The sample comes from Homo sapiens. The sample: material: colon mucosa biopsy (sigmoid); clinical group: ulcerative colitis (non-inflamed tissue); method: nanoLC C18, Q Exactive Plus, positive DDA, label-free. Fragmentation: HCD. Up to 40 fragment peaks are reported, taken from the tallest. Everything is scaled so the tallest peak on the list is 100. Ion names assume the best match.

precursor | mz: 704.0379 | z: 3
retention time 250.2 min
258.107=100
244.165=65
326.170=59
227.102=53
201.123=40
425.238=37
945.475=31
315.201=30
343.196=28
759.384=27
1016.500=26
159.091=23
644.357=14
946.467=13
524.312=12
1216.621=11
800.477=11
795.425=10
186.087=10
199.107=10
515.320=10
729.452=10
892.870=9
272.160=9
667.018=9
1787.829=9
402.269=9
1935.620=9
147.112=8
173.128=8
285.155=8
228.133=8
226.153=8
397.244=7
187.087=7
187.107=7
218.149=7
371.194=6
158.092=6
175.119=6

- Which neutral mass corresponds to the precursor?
  It is 2109.092 Da, since (m/z − 1.00728) × 3 gives that value.

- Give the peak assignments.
  * 147.112 = y1
* 244.165 = y2
* 315.201 = y3
* 515.320 = y5
* 644.357 = y6
* 759.384 = y7
* 945.475 = y8
* 1016.500 = y9
* 1216.621 = y11
* 258.107 = b3
* 371.194 = b4
* 795.425 = b8
* 226.153 = y2-18
* 343.196 = a4
* 173.128 = int. SL-28
* 187.107 = int. VS
* 199.107 = int. PE-28
* 201.123 = int. SL
* 227.102 = int. PE
* 272.160 = int. SLA
* 326.170 = int. DIP
* 425.238 = int. PEVV
* 159.091 = imm(W)

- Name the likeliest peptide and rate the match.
  AADIPEVVVSLAWDESLAPK
Confidence: 99%

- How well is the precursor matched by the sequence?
  The calculated m/z equals 704.0404; accordingly, the error equals -3.6 ppm.

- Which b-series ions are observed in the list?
  b3, b4 and b8.

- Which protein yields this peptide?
  Neutrophil defensin 3 (DEFA3, P59666), residues 37 to 56 (not unique: other genes encoding it, 1).